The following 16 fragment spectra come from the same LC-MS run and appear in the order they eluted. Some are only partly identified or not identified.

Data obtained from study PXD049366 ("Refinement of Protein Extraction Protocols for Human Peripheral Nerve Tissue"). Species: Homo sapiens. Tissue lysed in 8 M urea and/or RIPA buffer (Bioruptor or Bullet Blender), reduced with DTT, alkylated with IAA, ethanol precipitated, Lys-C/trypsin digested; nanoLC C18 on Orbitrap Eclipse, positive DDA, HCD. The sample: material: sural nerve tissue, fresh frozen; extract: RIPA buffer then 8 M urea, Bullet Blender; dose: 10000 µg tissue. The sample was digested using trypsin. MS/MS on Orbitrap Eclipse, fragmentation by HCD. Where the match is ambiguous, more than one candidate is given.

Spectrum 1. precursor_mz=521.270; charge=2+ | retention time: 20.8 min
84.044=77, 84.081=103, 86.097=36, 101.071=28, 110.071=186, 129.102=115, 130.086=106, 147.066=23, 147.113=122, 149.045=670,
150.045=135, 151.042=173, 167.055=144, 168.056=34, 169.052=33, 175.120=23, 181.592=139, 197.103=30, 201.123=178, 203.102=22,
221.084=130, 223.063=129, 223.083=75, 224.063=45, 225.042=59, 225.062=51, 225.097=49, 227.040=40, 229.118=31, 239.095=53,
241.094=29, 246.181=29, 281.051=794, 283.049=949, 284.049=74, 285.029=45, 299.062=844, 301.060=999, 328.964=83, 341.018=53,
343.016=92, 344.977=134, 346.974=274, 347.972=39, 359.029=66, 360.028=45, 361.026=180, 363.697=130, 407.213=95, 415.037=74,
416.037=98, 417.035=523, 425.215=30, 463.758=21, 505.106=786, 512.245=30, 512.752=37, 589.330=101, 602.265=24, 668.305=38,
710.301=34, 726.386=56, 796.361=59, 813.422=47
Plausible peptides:
1. DLSHGSAQVK | 0.90
PTMs: none; Peptide ends: one end was not made by the enzyme
Annotation: 84.04 immonium Q-17, 84.08 immonium K-17, 86.10 immonium L/I, 101.07 immonium Q, 110.07 immonium H, 129.10 y1-18, 130.09 y1-17, 147.11 y1, 201.12 a2, 229.12 b2, 246.18 y2, 363.70 y7^2, 407.21 y8^2, 463.76 y9^2, 512.75 p-17^2, 589.33 y6, 668.31 b7, 726.39 y7, 796.36 b8, 813.42 y8

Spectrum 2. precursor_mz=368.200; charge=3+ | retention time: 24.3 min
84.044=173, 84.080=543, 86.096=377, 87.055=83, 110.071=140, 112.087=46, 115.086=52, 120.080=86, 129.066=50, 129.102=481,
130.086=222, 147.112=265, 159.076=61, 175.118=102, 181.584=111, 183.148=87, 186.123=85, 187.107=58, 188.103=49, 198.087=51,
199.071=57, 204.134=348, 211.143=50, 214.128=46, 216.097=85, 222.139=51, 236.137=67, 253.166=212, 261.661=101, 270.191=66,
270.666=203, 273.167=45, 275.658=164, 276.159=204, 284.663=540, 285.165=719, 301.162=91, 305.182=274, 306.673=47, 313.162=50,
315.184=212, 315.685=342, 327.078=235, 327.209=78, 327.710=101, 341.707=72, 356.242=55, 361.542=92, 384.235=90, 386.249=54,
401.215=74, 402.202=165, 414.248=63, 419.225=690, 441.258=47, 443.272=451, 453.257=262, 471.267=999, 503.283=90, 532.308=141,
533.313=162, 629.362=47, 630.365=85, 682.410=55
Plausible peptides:
1. RGSIGEN(deam)QIK | 0.80
2. RGSIGENQ(deam)IK | 0.20
Same sequence; the site is what is uncertain.
Annotation under the best match: 84.04 immonium E-18, 84.08 immonium K-17, 86.10 immonium L/I, 112.09 immonium R-17, 129.10 y1-18, 130.09 y1-17, 147.11 y1, 214.13 b2, 236.14 b5^2, 273.17 a3, 301.16 b3, 386.25 a4, 414.25 b4, 443.27 a5, 453.26 b5-18, 471.27 b5, 503.28 y4

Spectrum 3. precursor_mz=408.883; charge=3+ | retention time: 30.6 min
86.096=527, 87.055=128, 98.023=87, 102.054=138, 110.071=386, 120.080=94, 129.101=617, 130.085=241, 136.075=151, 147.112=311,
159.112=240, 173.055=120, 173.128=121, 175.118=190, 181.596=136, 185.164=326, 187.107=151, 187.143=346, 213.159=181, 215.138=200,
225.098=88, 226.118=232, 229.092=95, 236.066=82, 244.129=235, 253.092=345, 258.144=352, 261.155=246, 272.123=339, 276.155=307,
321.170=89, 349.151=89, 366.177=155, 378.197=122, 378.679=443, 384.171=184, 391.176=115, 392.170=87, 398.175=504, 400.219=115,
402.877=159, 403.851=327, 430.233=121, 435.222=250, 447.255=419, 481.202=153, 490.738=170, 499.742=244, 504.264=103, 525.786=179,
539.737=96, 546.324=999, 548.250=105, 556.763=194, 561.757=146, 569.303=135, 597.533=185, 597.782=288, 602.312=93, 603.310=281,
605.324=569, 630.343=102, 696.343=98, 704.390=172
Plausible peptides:
1. SSILQHERPAS | 0.45
Annotation: 86.10 immonium L/I, 102.05 immonium E, 110.07 immonium H, 402.88 p-18^3, 430.23 y4, 525.79 y9^2, 569.30 y10^2, 696.34 y6

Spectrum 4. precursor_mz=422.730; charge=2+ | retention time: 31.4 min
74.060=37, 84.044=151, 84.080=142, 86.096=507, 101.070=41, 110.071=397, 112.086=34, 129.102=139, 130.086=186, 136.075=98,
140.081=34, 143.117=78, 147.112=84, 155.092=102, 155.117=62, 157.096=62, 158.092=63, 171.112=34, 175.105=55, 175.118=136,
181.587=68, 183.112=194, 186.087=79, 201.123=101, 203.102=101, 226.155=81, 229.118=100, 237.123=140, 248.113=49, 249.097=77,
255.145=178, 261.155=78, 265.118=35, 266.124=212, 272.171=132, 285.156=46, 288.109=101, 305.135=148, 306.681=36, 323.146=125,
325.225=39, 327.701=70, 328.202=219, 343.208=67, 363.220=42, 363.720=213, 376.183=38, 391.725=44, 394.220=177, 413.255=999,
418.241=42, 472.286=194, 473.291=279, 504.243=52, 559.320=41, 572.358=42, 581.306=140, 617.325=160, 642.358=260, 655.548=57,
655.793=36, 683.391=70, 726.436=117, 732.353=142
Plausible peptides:
1. TTGLEAPR | 0.45
Annotation: 74.06 a1, 84.04 immonium E-18, 86.10 immonium L/I, 112.09 immonium R-17, 158.09 y1-17, 175.11 a2, 175.12 y1, 203.10 b2, 255.15 y2-17, 272.17 y2, 343.21 y3, 642.36 y6

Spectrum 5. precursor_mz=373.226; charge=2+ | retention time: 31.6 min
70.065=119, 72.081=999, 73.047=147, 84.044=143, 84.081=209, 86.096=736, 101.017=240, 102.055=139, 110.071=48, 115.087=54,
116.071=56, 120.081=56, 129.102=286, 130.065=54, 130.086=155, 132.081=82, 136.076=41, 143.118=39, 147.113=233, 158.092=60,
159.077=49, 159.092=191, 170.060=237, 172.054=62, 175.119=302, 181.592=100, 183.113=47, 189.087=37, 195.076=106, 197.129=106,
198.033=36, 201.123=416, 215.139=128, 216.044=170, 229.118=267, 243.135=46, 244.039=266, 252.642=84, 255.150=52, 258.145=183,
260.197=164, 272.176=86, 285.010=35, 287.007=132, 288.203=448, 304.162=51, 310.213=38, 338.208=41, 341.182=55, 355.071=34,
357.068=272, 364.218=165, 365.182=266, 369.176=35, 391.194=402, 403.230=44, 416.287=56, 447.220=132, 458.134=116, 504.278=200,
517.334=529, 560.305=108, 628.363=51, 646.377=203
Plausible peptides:
1. VETGVLK | 0.98
PTMs: none
Annotation: 72.08 immonium V, 84.04 immonium E-18, 84.08 immonium K-17, 86.10 immonium L/I, 102.06 immonium E, 129.10 y1-18, 130.09 y1-17, 147.11 y1, 201.12 a2, 229.12 b2, 258.15 TGV internal, 260.20 y2, 364.22 p-18^2, 369.18 b4-18, 416.29 y4, 517.33 y5, 628.36 y6-18, 646.38 y6

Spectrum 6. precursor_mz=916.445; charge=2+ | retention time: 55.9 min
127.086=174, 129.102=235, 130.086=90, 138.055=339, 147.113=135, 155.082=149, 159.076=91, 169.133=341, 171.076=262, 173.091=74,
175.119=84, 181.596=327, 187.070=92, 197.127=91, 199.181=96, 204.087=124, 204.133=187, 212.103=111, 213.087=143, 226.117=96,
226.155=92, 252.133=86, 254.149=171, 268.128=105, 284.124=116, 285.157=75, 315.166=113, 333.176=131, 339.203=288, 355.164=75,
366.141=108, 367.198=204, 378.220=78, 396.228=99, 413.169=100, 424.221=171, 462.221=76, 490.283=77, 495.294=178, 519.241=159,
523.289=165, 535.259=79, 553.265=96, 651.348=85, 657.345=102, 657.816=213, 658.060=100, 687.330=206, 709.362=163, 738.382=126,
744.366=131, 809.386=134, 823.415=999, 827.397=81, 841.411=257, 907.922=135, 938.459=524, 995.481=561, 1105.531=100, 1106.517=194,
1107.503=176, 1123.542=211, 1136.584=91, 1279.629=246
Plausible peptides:
1. GEP(ox)GPVGVQGPPGPAGEEGK | 0.70
Annotation: 127.09 GP-28 internal, 129.10 y1-18, 130.09 y1-17, 147.11 y1, 155.08 GP internal, 159.08 a2, 169.13 PV-28 internal, 171.08 P(ox)G internal, 187.07 b2, 197.13 PV internal, 204.13 y2, 226.12 GPA internal, 252.13 GPP internal, 254.15 GPV internal, 268.13 P(ox)GP internal, 285.16 GVQ internal, 315.17 y3-18, 333.18 y3, 355.16 PAGE internal, 367.20 P(ox)GPV internal, 424.22 P(ox)GPVG internal, 462.22 y4, 519.24 y5, 523.29 P(ox)GPVGV internal, 535.26 b6-18, 553.27 b6, 687.33 y7, 709.36 b8, 738.38 y16^2, 744.37 y8, 823.42 y18^2, 841.41 y9, 907.92 p-17^2, 938.46 y10, 995.48 y11, 1105.53 y12-18, 1106.52 y12-17, 1123.54 y12, 1279.63 y14

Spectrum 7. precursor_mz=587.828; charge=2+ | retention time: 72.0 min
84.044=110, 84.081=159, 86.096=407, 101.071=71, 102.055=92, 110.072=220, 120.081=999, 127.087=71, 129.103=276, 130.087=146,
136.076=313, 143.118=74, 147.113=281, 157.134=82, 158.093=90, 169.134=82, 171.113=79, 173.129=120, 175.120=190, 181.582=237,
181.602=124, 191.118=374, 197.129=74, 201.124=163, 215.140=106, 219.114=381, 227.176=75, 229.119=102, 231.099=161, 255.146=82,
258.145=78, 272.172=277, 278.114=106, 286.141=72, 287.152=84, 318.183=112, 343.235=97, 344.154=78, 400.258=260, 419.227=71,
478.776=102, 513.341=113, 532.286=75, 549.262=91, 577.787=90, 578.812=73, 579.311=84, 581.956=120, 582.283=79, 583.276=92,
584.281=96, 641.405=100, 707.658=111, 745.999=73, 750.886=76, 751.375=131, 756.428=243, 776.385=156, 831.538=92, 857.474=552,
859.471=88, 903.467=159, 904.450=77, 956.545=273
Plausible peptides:
1. FAVTN(deam)QIGPVK | 0.95
PTMs: deamidation on N5
Annotation: 84.04 immonium Q-17, 84.08 immonium K-17, 86.10 immonium L/I, 101.07 immonium Q, 120.08 immonium F, 129.10 y1-18, 130.09 y1-17, 143.12 AV-28 internal, 147.11 y1, 169.13 PV-28 internal, 171.11 AV internal, 173.13 VT-28 internal, 191.12 a2, 197.13 PV internal, 201.12 VT internal, 219.11 b2, 318.18 b3, 343.24 y3, 400.26 y4, 419.23 b4, 478.78 y9^2, 513.34 y5, 579.31 p-17^2, 641.41 y6, 756.43 y7, 857.47 y8, 956.55 y9

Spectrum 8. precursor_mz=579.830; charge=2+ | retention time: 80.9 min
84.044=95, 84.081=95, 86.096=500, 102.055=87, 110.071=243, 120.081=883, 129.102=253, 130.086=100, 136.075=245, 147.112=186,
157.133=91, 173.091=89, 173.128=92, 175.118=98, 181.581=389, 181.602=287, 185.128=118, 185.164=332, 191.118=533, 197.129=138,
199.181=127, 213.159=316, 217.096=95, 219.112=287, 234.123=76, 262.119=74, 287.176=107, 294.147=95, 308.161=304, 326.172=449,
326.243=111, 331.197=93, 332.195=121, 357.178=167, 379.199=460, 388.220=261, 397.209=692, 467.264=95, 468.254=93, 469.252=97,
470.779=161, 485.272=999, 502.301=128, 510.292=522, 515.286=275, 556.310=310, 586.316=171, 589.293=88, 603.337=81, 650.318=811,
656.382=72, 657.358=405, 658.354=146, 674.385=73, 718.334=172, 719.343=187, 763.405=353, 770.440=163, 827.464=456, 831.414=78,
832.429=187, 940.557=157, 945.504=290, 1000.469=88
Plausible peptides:
1. AFLGLTAPPGSK | 0.99
PTMs: none; Peptide ends: one end was not made by the enzyme
Annotation: 84.08 immonium K-17, 86.10 immonium L/I, 120.08 immonium F, 129.10 y1-18, 130.09 y1-17, 147.11 y1, 191.12 a2, 219.11 b2, 332.20 b3, 388.22 y4, 467.26 y5-18, 470.78 y10^2, 485.27 y5, 502.30 b5, 556.31 y6, 656.38 b7-18, 657.36 y7, 674.39 b7, 770.44 y8, 827.46 y9, 940.56 y10

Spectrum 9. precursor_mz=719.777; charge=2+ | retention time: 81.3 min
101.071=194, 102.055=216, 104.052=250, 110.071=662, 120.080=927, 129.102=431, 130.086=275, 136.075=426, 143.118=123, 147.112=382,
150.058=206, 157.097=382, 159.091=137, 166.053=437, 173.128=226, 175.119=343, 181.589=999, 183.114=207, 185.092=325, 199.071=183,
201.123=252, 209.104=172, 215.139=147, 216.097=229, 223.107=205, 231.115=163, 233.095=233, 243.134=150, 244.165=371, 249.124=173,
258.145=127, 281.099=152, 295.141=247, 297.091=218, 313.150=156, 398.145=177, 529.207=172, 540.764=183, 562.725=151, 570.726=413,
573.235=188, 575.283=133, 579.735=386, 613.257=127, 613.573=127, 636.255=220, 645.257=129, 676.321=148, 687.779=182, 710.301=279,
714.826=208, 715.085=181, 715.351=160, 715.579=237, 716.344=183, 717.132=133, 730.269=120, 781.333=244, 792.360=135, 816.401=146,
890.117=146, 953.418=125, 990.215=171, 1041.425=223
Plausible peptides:
1. PSQMEHAM(ox)ETMM | 0.75
2. PSQMEHAMETM(ox)M | 0.20
Same sequence; the site is what is uncertain.
Annotation under the best match: 101.07 immonium Q, 102.06 immonium E, 104.05 immonium M, 110.07 immonium H, 150.06 y1, 157.10 a2, 185.09 b2, 281.10 y2, 295.14 b3-18, 313.15 b3, 529.21 b9^2, 570.73 b10-18^2, 573.24 b5, 579.74 b10^2, 636.26 b11-18^2, 645.26 b11^2, 687.78 p-64^2, 710.30 b6, 781.33 b7

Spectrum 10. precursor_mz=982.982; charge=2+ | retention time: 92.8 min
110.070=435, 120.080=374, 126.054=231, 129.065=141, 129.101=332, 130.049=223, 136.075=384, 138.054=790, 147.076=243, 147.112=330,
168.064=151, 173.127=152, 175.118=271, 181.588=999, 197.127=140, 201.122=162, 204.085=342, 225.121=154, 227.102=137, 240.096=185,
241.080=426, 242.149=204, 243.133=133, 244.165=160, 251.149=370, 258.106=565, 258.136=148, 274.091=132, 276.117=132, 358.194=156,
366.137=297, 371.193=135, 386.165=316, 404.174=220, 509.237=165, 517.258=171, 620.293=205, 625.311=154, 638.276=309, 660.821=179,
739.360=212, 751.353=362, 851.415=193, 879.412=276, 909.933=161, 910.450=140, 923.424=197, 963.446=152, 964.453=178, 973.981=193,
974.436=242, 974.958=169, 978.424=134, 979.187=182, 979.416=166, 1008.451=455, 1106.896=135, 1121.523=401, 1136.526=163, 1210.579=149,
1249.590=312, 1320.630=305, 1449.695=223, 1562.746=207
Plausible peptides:
1. LHEEEIQELQAQIQEQ | 0.99
PTMs: none; Peptide ends: one end was not made by the enzyme
Annotation: 110.07 immonium H, 129.07 y1-18, 130.05 y1-17, 147.08 y1, 251.15 b2, 258.11 y2-18, 276.12 y2, 371.19 EIQ internal, 386.17 y3-18, 404.17 y3, 509.24 b4, 517.26 y4, 625.31 b10^2, 638.28 b5, 660.82 b11^2, 751.35 b6, 851.42 a7, 879.41 b7, 909.93 b15^2, 973.98 p-18^2, 1008.45 b8, 1121.52 b9, 1249.59 b10, 1320.63 b11

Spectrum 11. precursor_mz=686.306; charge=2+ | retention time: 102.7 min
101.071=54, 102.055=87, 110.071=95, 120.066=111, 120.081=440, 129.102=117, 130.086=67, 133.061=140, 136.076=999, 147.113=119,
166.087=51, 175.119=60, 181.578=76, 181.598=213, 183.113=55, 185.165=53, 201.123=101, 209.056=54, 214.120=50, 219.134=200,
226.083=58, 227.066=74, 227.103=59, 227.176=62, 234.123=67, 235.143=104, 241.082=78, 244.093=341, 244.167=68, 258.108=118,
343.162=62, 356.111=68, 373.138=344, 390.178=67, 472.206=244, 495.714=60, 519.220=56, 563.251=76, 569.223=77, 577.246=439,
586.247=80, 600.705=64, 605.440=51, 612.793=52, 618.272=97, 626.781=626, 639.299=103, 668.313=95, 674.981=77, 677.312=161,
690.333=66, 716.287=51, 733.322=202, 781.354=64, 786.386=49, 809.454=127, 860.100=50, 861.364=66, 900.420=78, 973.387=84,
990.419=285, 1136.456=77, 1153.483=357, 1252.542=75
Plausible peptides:
1. DQEVNFQEYVT | 0.99
PTMs: none; Peptide ends: one end was not made by the enzyme
Annotation: 101.07 immonium Q, 102.06 y1-18, 120.07 y1, 120.08 immonium F, 136.08 immonium Y, 201.12 y2-18, 214.12 VN internal, 219.13 y2, 226.08 b2-18, 227.07 b2-17, 244.09 b2, 258.11 QE internal, 343.16 EVN internal, 356.11 b3-17, 373.14 b3, 390.18 NFQ internal, 472.21 b4, 519.22 NFQE internal, 569.22 b5-17, 586.25 b5, 639.30 y5, 716.29 b6-17, 733.32 b6, 900.42 y7, 973.39 b8-17, 990.42 b8, 1136.46 b9-17, 1153.48 b9, 1252.54 b10

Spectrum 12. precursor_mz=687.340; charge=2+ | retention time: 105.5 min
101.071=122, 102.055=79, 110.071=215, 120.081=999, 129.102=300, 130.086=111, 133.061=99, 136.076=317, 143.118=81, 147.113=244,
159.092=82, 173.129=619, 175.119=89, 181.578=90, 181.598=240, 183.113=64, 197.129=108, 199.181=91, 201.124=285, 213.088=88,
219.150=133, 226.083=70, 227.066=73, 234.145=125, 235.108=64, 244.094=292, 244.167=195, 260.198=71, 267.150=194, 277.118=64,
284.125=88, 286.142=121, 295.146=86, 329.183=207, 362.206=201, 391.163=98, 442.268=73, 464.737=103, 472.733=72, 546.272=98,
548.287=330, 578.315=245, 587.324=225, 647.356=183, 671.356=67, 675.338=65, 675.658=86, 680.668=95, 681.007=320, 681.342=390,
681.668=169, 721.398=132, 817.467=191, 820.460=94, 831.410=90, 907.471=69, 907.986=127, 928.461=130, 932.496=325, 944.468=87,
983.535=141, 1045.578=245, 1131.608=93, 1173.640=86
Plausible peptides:
1. DQFYVANEFLK | 0.90
PTMs: none; Peptide ends: one end was not made by the enzyme
Annotation: 101.07 immonium Q, 102.06 immonium E, 120.08 immonium F, 129.10 y1-18, 130.09 y1-17, 136.08 immonium Y, 147.11 y1, 226.08 b2-18, 227.07 b2-17, 244.09 b2, 260.20 y2, 391.16 b3, 721.40 y6, 820.46 y7

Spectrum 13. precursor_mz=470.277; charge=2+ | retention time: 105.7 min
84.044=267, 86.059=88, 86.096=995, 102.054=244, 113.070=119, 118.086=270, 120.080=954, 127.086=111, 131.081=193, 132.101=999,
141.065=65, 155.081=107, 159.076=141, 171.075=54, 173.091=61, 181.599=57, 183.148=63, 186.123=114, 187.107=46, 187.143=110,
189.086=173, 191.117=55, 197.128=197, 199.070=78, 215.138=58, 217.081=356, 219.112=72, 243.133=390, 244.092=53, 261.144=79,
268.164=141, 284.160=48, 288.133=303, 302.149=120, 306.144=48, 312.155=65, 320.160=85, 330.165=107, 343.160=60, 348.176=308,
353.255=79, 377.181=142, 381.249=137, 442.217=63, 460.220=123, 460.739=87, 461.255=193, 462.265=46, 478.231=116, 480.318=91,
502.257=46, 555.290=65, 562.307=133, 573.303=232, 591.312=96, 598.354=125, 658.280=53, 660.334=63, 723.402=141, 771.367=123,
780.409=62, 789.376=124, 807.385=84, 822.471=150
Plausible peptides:
1. GPLLVQDVV | 0.75
Annotation: 84.04 immonium Q-17, 86.10 immonium L/I, 118.09 y1, 127.09 a2, 155.08 b2, 268.16 b3, 343.16 VQD internal, 353.26 a4, 381.25 b4, 480.32 b5, 723.40 b7, 822.47 b8

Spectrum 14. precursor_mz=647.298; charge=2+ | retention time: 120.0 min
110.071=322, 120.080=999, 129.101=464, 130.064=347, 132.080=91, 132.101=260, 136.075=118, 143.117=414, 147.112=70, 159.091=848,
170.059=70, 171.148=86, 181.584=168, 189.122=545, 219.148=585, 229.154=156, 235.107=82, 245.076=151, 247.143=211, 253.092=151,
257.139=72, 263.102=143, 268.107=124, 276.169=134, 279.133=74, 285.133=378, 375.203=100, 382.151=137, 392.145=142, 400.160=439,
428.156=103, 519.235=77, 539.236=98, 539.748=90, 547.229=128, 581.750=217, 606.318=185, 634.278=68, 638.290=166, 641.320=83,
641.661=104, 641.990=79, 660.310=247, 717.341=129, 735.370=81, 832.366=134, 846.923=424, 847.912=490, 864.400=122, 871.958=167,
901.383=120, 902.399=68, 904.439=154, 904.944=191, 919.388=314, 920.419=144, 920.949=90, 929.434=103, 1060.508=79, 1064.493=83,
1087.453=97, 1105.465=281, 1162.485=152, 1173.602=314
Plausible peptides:
1. FHDFLGDSWGI | 0.99
PTMs: none; Peptide ends: one end was not made by the enzyme
Annotation: 110.07 immonium H, 120.08 immonium F, 132.10 y1, 159.09 immonium W, 189.12 y2, 235.11 DF-28 internal, 253.09 HD internal, 257.14 a2, 263.10 DF internal, 285.13 b2, 375.20 y3, 382.15 b3-18, 400.16 b3, 519.24 a4, 547.23 b4, 581.75 b10^2, 634.28 y6, 638.29 p-18^2, 660.31 b5, 717.34 b6, 832.37 b7, 901.38 b8-18, 919.39 b8, 1087.45 b9-18, 1105.47 b9, 1162.49 b10

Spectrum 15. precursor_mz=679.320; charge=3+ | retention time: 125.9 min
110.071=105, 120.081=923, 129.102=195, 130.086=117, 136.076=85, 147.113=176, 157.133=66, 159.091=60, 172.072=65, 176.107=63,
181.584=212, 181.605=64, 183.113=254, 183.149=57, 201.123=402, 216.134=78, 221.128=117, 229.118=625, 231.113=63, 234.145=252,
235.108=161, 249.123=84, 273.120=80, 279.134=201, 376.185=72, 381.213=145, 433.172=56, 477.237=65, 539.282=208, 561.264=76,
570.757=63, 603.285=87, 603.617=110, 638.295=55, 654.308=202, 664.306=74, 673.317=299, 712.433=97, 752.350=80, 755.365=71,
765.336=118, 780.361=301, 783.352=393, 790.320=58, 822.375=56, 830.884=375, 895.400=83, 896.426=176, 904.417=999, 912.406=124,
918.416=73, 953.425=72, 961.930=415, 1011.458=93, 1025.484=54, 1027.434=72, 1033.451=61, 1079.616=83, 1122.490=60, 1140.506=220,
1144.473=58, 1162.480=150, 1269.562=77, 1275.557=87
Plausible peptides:
1. LDFTGNLIEDIEDGTFSK with a sodium ion in place of a proton (+21.982 Da) (unlocalised) | 0.90
Annotation: 120.08 immonium F, 129.10 y1-18, 130.09 y1-17, 147.11 y1, 172.07 GN internal, 201.12 a2, 216.13 y2-18, 221.13 FT-28 internal, 229.12 b2, 231.11 FT-18 internal, 234.15 y2, 235.11 FS internal, 249.12 FT internal, 273.12 TGN internal, 376.19 b3, 381.21 y3, 477.24 b4, 539.28 y5, 603.29 y16^3, 603.62 y16^3 isotope, 638.30 y11^2, 654.31 y6, 673.32 p-18^3, 765.34 y7-18, 780.36 y14^2, 783.35 y7, 822.38 y15-17^2, 830.88 y15^2, 895.40 y16-18^2, 896.43 y8, 904.42 y16^2, 953.43 y17-17^2, 961.93 y17^2, 1011.46 y9, 1025.48 b9, 1122.49 b10-18, 1140.51 b10, 1144.47 y10-18, 1162.48 y10, 1275.56 y11

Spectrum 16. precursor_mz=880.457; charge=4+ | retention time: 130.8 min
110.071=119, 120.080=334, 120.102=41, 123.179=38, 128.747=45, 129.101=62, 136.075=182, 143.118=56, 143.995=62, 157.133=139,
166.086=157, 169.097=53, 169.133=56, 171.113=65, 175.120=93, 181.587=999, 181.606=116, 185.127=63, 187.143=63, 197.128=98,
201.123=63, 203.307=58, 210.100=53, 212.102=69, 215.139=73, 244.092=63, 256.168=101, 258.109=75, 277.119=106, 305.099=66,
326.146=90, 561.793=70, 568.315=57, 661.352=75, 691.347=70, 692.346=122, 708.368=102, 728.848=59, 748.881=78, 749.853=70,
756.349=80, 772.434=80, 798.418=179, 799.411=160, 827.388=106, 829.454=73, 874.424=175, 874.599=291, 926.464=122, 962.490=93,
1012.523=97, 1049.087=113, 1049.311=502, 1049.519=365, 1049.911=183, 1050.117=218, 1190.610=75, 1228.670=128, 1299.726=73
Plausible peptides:
1. AIAANEADAVTLDAGLVYDAYLAPNNLKPVVAEF | 0.60
Annotation: 120.08 immonium F, 136.08 immonium Y, 157.13 a2, 166.09 y1, 185.13 b2, 244.09 DAG internal, 256.17 b3, 258.11 ADA internal, 277.12 y2-18, 326.15 PNN internal, 661.35 y6, 756.35 b8, 827.39 b9, 962.49 y17^2